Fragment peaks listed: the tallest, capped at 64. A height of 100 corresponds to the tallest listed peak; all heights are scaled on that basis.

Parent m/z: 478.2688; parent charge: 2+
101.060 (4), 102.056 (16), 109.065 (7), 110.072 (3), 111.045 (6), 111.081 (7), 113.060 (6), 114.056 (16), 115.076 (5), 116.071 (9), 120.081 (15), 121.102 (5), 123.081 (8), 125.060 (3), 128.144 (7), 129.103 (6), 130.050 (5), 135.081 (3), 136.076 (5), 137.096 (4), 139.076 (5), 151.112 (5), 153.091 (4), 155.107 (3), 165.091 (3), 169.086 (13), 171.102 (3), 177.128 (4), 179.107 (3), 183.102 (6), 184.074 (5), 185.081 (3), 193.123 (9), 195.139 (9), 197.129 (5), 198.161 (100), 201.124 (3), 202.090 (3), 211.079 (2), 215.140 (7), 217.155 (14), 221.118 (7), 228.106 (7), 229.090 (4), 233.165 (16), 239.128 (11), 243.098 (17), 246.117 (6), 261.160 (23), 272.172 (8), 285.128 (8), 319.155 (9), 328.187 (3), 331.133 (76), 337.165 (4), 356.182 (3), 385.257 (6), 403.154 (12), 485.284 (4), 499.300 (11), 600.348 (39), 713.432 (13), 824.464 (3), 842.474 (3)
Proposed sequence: (ac)-AEITNIRP
Certainty: confident, 99%
Modified residues: acetylation on the N-terminus
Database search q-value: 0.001
Species: Mus musculus
Stretches of unproven order: none
Peak labels:
102.056	immonium E
114.056	b(1)
116.071	y(1)
243.098	b(2)
272.172	y(2)
328.187	a(3)
356.182	b(3)
385.257	y(3)
485.284	TNIR internal
499.300	y(4)
600.348	y(5)
713.432	y(6)
824.464	y(7)-H2O
842.474	y(7)

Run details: Taxon: Mus musculus. Peptidome map of seven metabolically active mouse tissues (liver, muscle, ileum, brain, pancreas, epididymal and subcutaneous fat) from four diabetes-research mouse groups: leptin receptor-deficient db/db versus db/+ on C57BL/KS, and C57BL/6J on low-fat versus high-fat diet, with 12 animals per group. The data were used to train a machine learning model that ranks candidate bioactive peptides, some of which were then tested for function. Conditions of this sample: material: brain; strain: C57BL/KS; genotype: Lepr db/+; health: lean control; time: age 15 weeks. Digestion protocol: none (no protease). How were the ions fragmented? By HCD.